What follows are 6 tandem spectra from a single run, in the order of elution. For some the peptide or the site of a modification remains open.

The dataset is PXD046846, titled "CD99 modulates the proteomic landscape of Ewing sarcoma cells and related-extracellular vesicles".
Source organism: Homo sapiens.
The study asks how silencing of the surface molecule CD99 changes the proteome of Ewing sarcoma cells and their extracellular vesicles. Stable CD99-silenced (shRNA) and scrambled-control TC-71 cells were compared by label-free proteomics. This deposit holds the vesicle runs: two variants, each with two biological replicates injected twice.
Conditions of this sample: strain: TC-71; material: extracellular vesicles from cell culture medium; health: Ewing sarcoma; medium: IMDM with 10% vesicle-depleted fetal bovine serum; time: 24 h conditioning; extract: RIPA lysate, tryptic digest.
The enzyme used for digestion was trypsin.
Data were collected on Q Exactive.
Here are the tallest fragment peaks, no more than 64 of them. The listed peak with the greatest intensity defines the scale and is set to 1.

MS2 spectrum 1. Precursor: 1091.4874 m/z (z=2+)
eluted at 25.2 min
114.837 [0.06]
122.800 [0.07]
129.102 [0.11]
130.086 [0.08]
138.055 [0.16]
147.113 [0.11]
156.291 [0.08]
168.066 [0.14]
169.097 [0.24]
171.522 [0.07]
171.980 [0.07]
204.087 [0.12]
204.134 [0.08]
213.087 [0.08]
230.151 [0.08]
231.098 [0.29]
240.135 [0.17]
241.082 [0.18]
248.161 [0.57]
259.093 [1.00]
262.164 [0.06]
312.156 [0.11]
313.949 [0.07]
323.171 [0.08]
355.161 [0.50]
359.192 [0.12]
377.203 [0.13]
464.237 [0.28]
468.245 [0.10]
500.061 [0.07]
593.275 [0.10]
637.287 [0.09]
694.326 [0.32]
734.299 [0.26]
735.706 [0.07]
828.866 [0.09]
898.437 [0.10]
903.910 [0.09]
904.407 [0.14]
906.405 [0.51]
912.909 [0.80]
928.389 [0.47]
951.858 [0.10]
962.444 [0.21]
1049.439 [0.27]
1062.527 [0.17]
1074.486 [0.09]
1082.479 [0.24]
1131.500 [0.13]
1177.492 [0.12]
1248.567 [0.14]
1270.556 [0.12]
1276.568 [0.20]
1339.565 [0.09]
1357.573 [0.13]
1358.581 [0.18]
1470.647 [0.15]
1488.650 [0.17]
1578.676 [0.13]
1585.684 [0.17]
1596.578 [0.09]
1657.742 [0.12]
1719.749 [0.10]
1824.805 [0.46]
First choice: EEVPAADLSDQVPDTESETK with a sodium ion in place of a proton (+21.982 Da); the site is not settled [probable]
Organism: Bos taurus
Peak identities:
- b2, 259.093
- y17^2+, 912.909
- y2, 248.161
- y8, 906.405
- internal PAAD, 355.161
- y17, 1824.805
- y6, 694.326
- a2, 231.098
- y4, 464.237
- b10, 1049.439
- precursor-18^2+, 1082.479
- internal PA, 169.097
- y18^2+, 962.444
- b12, 1276.568
- b2-18, 241.082
- y12 isotope, 1358.581
- internal PAA, 240.135
- y14, 1585.684
- b14, 1488.650
- y13, 1470.647
- y17-18^2+ isotope, 904.407
- a12, 1248.567
- y3, 377.203
- y12, 1357.573
- b11, 1177.492
- y3-18, 359.192
- internal VPD, 312.156
- y1, 147.113
- y1-18, 129.102
- internal PAADL, 468.245
- y5, 593.275
- y15^2+, 828.866
- y12-18, 1339.565
- y17-18^2+, 903.910
- internal PD, 213.087
- y2-18, 230.151
- y1-17, 130.086

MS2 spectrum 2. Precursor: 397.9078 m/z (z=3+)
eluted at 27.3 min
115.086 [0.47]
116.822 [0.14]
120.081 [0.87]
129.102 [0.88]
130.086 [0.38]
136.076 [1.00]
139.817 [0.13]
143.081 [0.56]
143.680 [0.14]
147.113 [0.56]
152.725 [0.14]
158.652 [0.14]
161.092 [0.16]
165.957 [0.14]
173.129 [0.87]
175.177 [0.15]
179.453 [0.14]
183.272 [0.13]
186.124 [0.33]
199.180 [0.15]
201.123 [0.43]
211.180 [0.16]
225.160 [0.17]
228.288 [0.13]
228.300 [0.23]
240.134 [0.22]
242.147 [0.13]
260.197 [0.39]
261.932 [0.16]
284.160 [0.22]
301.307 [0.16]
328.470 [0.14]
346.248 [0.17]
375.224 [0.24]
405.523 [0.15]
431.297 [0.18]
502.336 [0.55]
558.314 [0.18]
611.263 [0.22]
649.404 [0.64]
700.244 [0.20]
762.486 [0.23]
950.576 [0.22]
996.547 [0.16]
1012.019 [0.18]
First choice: AAVTSLFAK(cam)VK [favoured]
Peak identities:
- y1-18, 129.102
- immonium F, 120.081
- y5, 649.404
- y1, 147.113
- b2, 143.081
- y4, 502.336
- a2, 115.086
- y1-17, 130.086
- y6, 762.486
- y8, 950.576
- y3, 431.297
- b3, 242.147

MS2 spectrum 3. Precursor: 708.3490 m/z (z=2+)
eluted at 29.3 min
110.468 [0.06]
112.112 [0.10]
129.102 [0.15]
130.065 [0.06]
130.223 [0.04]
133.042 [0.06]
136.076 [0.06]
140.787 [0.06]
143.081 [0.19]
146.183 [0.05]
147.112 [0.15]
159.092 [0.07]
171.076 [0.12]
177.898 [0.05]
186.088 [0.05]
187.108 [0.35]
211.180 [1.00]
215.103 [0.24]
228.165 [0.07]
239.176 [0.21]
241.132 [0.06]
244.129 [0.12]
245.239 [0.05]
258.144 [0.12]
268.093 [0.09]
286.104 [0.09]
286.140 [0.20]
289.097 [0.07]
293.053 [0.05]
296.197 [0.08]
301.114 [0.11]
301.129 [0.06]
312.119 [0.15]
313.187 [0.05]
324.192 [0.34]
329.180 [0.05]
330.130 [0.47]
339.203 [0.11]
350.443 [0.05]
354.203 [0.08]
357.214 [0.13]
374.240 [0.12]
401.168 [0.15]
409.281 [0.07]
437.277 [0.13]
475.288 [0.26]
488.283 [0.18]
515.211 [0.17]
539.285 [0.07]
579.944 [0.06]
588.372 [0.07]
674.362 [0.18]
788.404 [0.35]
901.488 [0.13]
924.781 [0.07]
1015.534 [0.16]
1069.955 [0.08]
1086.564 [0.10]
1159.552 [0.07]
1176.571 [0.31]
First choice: (+26)-TSDANINWNNLK [probable]
Theoretical neutral mass: 1414.6841 Da
Bond coverage: 9 of 11
Organism: Bos taurus
Stretches of unproven order: T1-S2, N10-L11
Peak identities:
- b3, 330.130
- y6, 788.404
- a2, 187.108
- b2, 215.103
- y5, 674.362
- y4, 488.283
- b5, 515.211
- y8, 1015.534
- b3-18, 312.119
- b4, 401.168
- y1-18, 129.102
- y1, 147.112
- y7, 901.488
- y3-17, 357.214
- y3, 374.240
- internal DAN, 301.114
- y9, 1086.564
- immonium W, 159.092

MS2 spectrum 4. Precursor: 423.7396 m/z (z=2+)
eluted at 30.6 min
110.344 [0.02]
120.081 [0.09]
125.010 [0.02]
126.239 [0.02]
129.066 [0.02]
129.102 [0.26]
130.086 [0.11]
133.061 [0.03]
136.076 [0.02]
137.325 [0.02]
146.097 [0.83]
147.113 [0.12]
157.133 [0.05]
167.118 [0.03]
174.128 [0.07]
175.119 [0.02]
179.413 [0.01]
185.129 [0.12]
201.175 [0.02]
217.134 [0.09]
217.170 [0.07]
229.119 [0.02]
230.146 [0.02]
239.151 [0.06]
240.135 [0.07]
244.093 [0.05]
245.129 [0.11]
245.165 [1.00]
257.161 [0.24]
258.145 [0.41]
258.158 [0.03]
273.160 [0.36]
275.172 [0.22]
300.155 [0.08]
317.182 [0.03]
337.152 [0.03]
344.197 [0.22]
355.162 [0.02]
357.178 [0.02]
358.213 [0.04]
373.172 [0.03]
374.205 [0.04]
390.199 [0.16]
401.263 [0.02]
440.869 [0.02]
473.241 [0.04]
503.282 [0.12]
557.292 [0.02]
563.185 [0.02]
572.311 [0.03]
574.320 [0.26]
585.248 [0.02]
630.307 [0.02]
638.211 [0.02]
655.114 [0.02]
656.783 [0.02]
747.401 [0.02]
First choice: unassigned

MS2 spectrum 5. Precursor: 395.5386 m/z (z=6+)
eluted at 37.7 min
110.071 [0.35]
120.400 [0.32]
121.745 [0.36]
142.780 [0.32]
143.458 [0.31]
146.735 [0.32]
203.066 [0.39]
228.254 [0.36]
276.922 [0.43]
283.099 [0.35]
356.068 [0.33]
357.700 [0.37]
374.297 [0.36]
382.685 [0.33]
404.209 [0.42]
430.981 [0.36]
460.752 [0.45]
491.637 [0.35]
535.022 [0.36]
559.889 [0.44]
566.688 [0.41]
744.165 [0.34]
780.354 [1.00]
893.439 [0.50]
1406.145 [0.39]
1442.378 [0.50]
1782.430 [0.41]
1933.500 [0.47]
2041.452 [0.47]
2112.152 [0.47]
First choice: AVEHLDDLPGALSELSDLHAHK at M+1 [uncertain]
Peak identities:
- b7, 780.354
- b8, 893.439
- y8^2+, 460.752
- y7^2+, 404.209
- immonium H, 110.071

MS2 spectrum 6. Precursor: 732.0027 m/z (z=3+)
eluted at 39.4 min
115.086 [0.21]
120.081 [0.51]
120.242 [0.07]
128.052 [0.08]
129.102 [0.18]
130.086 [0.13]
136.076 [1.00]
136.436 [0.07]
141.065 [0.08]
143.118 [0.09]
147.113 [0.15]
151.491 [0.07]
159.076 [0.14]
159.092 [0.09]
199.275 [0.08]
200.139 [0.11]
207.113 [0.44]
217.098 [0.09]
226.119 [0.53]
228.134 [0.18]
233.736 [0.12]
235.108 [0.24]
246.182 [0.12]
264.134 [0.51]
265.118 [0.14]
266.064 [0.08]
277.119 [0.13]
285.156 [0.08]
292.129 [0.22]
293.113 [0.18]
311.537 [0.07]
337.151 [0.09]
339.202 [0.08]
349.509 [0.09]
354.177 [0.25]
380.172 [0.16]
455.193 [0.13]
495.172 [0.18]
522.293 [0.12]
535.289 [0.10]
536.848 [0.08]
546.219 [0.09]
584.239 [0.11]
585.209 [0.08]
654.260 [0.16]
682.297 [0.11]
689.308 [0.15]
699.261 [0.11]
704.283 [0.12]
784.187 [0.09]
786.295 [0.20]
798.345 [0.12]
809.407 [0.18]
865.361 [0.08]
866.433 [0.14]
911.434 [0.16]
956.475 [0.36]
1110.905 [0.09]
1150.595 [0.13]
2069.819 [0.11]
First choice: (cam)-AYYEDSPQQVFSAEFEVK [favoured]
Peak identities:
- immonium Y, 136.076
- a2, 264.134
- immonium F, 120.081
- y8, 956.475
- internal PQQ, 354.177
- b2, 292.129
- b6, 786.295
- y1-18, 129.102
- internal YEDS, 495.172
- y7, 809.407
- y1, 147.113
- b3, 455.193
- y1-17, 130.086
- y2, 246.182
- y4, 522.293
- b5, 699.261
- b4, 584.239